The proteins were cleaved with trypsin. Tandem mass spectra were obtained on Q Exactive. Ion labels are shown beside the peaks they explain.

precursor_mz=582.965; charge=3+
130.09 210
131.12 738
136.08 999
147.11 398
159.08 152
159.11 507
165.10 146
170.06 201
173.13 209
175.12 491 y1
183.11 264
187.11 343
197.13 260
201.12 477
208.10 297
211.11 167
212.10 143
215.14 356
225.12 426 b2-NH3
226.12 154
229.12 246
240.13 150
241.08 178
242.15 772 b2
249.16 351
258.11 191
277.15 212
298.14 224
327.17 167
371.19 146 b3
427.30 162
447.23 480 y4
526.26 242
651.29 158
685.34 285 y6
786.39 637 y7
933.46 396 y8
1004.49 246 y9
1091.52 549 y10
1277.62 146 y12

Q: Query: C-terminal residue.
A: Arginine (R).

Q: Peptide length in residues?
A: The peptide is 16 residues long.

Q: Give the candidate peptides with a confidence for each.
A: {"LQEVSVSAFTTHSQGR": "99%"}